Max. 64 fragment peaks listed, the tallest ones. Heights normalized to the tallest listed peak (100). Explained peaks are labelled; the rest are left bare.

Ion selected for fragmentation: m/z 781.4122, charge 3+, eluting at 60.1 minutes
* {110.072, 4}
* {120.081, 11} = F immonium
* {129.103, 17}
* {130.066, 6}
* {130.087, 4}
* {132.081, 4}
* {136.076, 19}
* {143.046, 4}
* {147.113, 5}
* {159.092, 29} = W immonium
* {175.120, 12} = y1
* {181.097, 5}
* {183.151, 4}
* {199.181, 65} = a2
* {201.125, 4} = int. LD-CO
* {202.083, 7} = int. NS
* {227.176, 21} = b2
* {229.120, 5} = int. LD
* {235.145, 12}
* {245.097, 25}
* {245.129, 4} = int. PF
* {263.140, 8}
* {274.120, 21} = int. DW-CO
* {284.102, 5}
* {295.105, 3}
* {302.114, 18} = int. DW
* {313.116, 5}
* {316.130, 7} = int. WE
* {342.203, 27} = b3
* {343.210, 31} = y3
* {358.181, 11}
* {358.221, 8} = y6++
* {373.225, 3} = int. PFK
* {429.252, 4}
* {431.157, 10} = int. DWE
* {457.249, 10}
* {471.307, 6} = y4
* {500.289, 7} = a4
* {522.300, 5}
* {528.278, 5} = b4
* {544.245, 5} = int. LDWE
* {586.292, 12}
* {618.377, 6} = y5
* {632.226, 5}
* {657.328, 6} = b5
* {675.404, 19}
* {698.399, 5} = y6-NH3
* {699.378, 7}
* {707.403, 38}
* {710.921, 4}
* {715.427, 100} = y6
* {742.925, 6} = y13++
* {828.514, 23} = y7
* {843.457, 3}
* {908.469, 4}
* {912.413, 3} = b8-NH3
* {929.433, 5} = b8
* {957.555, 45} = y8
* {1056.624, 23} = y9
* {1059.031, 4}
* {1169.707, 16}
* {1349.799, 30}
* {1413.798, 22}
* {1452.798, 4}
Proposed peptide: ILDWENSATKQVEIPFKPAR
Certainty: very likely, 90%
Alternative assignments: none close
Modifications: none | Calculated monoisotopic mass: 2341.2430 Da | Bonds covered: 14 of 19 | Source protein: Aconitate hydratase (LOC123105863, A0A3B6KT79) | Precursor neutral mass: 2341.215 Da | Residues whose order the peaks leave open: N6-S7, T9-Q11, P18-A19

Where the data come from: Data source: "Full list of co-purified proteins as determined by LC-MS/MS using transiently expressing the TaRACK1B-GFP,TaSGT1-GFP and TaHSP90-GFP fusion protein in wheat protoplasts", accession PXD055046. Source species: Triticum aestivum. Experimental condition: material: protoplasts; genotype: transient expression of TaSGT1-GFP; treatment: bait TaSGT1-GFP; time: 16 h after transfection; extract: immunoprecipitation eluate. Cleavage enzyme: trypsin. Which fragmentation method? HCD.